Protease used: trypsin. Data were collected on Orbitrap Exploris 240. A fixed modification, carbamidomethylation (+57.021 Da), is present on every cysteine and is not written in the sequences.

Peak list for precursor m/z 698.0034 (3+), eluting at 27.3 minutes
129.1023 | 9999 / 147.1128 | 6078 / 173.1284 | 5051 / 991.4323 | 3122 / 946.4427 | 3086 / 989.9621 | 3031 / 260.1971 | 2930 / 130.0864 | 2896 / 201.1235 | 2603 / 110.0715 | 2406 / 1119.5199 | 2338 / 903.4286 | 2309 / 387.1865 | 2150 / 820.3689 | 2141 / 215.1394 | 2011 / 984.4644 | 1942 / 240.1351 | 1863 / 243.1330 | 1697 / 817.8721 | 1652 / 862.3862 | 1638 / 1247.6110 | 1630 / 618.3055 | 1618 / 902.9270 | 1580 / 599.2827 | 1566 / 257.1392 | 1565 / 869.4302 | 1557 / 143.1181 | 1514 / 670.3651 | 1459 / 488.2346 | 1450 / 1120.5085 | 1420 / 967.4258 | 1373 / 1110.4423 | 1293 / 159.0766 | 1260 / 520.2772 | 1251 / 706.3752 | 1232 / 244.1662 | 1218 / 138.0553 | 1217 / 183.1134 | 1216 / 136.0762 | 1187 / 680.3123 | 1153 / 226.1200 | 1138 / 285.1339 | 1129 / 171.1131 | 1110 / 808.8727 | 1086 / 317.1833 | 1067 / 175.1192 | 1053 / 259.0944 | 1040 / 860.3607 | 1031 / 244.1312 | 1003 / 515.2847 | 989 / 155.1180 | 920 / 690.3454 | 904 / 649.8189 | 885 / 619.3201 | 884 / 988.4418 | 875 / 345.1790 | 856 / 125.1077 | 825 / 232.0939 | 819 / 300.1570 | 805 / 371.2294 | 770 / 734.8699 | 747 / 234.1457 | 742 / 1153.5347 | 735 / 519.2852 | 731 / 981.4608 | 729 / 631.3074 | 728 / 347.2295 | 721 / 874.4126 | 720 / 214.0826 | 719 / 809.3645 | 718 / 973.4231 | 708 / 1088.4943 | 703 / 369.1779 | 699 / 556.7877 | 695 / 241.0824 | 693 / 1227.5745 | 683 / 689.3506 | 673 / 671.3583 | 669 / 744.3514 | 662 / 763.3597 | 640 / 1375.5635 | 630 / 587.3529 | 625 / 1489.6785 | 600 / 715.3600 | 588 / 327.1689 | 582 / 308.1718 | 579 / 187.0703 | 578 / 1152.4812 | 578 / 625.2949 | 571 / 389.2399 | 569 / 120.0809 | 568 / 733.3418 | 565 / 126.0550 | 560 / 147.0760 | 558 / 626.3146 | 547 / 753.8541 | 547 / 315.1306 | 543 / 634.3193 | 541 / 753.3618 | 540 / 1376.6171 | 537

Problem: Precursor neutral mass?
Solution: 2090.988 Da, where the mass equals 3 times (m/z − 1.00728).

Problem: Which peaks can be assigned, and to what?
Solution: 147.1128 y1; 260.1971 y2; 389.2399 y3; 618.3055 y5; 733.3418 y6; 862.3862 y7; 991.4323 y8; 1119.5199 y9; 1247.6110 y10; 753.3618 y12(2+); 817.8721 y13(2+); 874.4126 y14(2+); 902.9270 y15(2+); 946.4427 y16(2+); 989.9621 y17(2+); 201.1235 b2; 345.1790 b4; 129.1023 y1-18; 130.0864 y1-17; 371.2294 y3-18; 973.4231 y8-18; 680.3123 y11-17(2+); 744.3514 y12-18(2+); 808.8727 y13-18(2+); 809.3645 y13-17(2+); 981.4608 y17-17(2+); 183.1134 b2-18; 327.1689 b4-18; 173.1284 a2; 317.1833 a4; 214.0826 int(SSG-18); 232.0939 int(SSG); 300.1570 int(GIE); 369.1779 int(EEK-18); 387.1865 int(EEK); 515.2847 int(EEKK); 903.4286 y15(2+) M+1

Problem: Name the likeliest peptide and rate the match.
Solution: LSSGIEEEKKEEDNDEIK
Estimated confidence: 99%

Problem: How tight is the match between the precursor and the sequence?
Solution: The error is +1.4 ppm, given a calculated m/z of 698.0025.

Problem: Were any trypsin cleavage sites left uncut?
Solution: Cleavage was missed after K9 and K10, for a total of 2.